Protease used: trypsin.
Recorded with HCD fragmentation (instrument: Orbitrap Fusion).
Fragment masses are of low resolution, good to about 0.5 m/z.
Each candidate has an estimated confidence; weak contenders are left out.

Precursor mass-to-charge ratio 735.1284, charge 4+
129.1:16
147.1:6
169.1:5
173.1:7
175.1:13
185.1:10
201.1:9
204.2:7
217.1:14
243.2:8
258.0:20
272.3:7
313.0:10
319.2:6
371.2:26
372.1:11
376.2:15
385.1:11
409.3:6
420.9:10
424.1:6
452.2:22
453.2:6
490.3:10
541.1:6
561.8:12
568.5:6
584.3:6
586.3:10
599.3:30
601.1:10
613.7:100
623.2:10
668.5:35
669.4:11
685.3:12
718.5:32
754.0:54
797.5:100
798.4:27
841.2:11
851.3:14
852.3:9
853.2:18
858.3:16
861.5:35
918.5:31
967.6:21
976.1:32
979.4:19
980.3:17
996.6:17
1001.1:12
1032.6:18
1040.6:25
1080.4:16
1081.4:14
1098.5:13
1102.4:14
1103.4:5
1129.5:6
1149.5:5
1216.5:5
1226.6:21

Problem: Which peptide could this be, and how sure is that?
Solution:
1. HSQVFSTAEDNQSAVTIHVLQGERKR (prob. 99%)

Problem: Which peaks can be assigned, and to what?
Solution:
y(1)	175.1
b(4)	452.2
b(4) isotope	453.2
y(9)^2+	561.8
b(5)	599.3
y(12)^2+	718.5
y(13)^2+	754.0
y(14)^2+	797.5
b(8)	858.3
y(15)^2+	861.5
y(16)^2+	918.5
y(17)^2+	976.1
y(18)^2+	1040.6
b(10)	1102.4
b(10) isotope	1103.4
b(11)	1216.5

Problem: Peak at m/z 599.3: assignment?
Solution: The peak at m/z 599.3 is b(5): the first 5 residues (HSQVF), charge 1+.

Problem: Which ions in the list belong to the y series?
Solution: y1, y9, y12, y13, y14, y15, y16, y17 and y18.

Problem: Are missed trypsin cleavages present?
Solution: 2 missed: after R24 and K25.